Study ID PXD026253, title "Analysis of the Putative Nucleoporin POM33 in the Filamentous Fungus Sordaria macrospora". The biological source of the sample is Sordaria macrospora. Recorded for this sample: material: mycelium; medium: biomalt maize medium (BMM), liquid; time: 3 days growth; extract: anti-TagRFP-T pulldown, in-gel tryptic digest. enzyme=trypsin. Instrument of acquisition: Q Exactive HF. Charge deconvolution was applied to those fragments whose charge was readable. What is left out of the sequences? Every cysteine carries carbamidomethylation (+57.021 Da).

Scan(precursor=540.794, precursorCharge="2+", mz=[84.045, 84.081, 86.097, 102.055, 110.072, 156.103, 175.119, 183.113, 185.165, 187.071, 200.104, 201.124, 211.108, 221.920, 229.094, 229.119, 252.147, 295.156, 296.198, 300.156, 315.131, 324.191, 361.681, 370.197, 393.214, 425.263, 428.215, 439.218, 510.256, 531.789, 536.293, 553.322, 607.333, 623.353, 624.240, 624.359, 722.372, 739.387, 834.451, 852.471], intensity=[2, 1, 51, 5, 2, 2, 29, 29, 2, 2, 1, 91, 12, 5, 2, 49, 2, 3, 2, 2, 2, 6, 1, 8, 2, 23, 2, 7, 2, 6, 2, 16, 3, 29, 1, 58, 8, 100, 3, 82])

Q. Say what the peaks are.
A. y6+ = 739.387, a2+ = 201.124, y7+ = 852.471, y5+ = 624.359, imm(L/I) = 86.097, b2+ = 229.119, y1+ = 175.119, y3+ = 425.263, y4+ = 553.322, b2-H2O+ = 211.108, y6++ = 370.197, b4-H2O+ = 439.218, prec-H2O++ = 531.789, b3-H2O+ = 324.191, a1+ = 102.055, y5-NH3+ = 607.333, internal IDA = 300.156, internal DAQ = 315.131, y4-NH3+ = 536.293, imm(E-H2O) = 84.045, imm(H) = 110.072, b5-H2O+ = 510.256, internal IDAQ = 428.215, internal DA = 187.071, y6-NH3++ = 361.681, internal AQ = 200.104

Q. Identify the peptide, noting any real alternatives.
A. EVIDAQLHR (prob. 0.99)

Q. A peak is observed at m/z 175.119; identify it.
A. That's y1+ at m/z 175.119, in other words the last residue (R), charge 1+.

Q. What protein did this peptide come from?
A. Reticulon-like protein (SMACR_00989, A0A8S8ZN34), residues 242 to 250.

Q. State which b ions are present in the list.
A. b2.